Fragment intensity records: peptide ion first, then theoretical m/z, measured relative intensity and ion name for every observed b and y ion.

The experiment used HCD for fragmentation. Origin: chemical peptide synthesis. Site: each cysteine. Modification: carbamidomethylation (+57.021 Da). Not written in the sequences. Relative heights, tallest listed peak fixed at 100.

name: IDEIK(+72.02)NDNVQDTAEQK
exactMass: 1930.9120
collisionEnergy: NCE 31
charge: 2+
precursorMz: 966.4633
peak_list:
- [147.113, 8, "y1"]
- [229.118, 54, "b2"]
- [275.171, 15, "y2"]
- [358.161, 100, "b3"]
- [404.214, 11, "y3"]
- [471.245, 16, "b4"]
- [475.251, 19, "y4"]
- [576.299, 26, "y5"]
- [671.361, 2, "b5"]
- [691.326, 25, "y6"]
- [731.344, 3, "y12(2+)"]
- [764.860, 2, "b13(2+)"]
- [785.404, 1, "b6"]
- [787.886, 1, "y13(2+)"]
- [819.384, 26, "y7"]
- [852.408, 2, "y14(2+)"]
- [900.431, 5, "b7"]
- [918.453, 8, "y8"]
- [1014.474, 4, "b8"]
- [1032.496, 12, "y9"]
- [1113.542, 8, "b9"]
- [1147.523, 18, "y10"]
- [1261.566, 32, "y11"]
- [1461.682, 20, "y12"]
- [1574.766, 3, "y13"]
- [1818.835, 1, "y15"]

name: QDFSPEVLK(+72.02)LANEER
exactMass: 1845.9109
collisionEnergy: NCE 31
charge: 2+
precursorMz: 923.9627
peak_list:
- [175.119, 42, "y1"]
- [244.093, 73, "b2"]
- [304.162, 22, "y2"]
- [391.161, 50, "b3"]
- [433.204, 22, "y3"]
- [466.246, 5, "y7(2+)"]
- [478.193, 22, "b4"]
- [522.788, 2, "y8(2+)"]
- [547.247, 19, "y4"]
- [558.782, 2, "b9(2+)"]
- [615.324, 4, "b10(2+)"]
- [618.284, 50, "y5"]
- [685.370, 29, "y11(2+)"]
- [704.289, 4, "b6"]
- [731.368, 74, "y6"]
- [803.357, 6, "b7"]
- [916.441, 4, "b8"]
- [931.484, 61, "y7"]
- [1044.568, 69, "y8"]
- [1143.637, 34, "y9"]
- [1272.679, 12, "y10"]
- [1369.732, 100, "y11"]
- [1414.721, 1, "b12"]
- [1456.764, 28, "y12"]
- [1603.833, 7, "y13"]
- [1718.859, 2, "y14"]

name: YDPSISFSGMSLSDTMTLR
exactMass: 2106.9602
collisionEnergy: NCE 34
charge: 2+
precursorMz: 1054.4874
peak_list:
- [175.119, 48, "y1"]
- [279.098, 27, "b2"]
- [288.203, 11, "y2"]
- [389.251, 10, "y3"]
- [463.182, 7, "b4"]
- [520.291, 8, "y4"]
- [621.339, 75, "y5"]
- [736.366, 10, "y6"]
- [823.398, 28, "y7"]
- [823.400, 28, "y15(2+)"]
- [936.482, 14, "y8"]
- [1023.514, 54, "y9"]
- [1154.554, 18, "y10"]
- [1211.576, 70, "y11"]
- [1298.608, 89, "y12"]
- [1445.676, 47, "y13"]
- [1532.708, 100, "y14"]
- [1645.792, 10, "y15"]

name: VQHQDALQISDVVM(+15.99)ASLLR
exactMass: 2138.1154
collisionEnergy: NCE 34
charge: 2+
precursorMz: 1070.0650
peak_list:
- [175.119, 100, "y1"]
- [228.134, 10, "b2"]
- [365.193, 53, "b3"]
- [488.319, 10, "y4"]
- [559.356, 20, "y5"]
- [608.279, 13, "b5"]
- [679.316, 27, "b6"]
- [792.400, 12, "b7"]
- [920.458, 13, "b8"]
- [956.501, 11, "y17(2+)"]
- [1106.587, 11, "y10"]
- [1219.672, 12, "y11"]
- [1347.730, 12, "y12"]

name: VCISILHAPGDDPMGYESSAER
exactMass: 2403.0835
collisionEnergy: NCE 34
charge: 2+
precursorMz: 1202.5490
peak_list:
- [175.119, 10, "y1"]
- [260.106, 18, "b2"]
- [373.190, 9, "b3"]
- [460.222, 12, "b4"]
- [462.231, 4, "y4"]
- [549.263, 9, "y5"]
- [573.307, 6, "b5"]
- [686.391, 6, "b6"]
- [755.809, 4, "y14(2+)"]
- [823.449, 15, "b7"]
- [859.857, 3, "y16(2+)"]
- [894.487, 21, "b8"]
- [898.390, 3, "y8"]
- [1126.483, 100, "y10"]
- [1241.510, 15, "y11"]
- [1278.615, 6, "b12"]
- [1413.559, 3, "y13"]
- [1510.611, 50, "y14"]
- [1581.649, 15, "y15"]
- [1718.708, 11, "y16"]
- [1831.792, 5, "y17"]

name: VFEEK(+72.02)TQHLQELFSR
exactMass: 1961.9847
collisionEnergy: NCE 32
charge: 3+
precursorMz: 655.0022
peak_list:
- [175.119, 26, "y1"]
- [247.144, 67, "b2"]
- [262.151, 23, "y2"]
- [376.187, 10, "b3"]
- [390.206, 1, "y6(2+)"]
- [409.219, 24, "y3"]
- [446.748, 1, "y7(2+)"]
- [505.229, 4, "b4"]
- [515.277, 20, "y8(2+)"]
- [522.303, 24, "y4"]
- [579.307, 7, "y9(2+)"]
- [629.831, 26, "y10(2+)"]
- [651.346, 32, "y5"]
- [705.345, 1, "b5"]
- [729.889, 49, "y11(2+)"]
- [779.405, 52, "y6"]
- [794.410, 62, "y12(2+)"]
- [806.393, 3, "b6"]
- [851.428, 14, "b13(2+)"]
- [858.931, 100, "y13(2+)"]
- [892.489, 42, "y7"]
- [932.465, 48, "y14(2+)"]
- [934.452, 1, "b7"]
- [1029.548, 35, "y8"]
- [1071.510, 1, "b8"]
- [1157.606, 17, "y9"]
- [1184.595, 1, "b9"]
- [1258.654, 16, "y10"]
- [1312.653, 1, "b10"]
- [1441.696, 1, "b11"]
- [1458.770, 1, "y11"]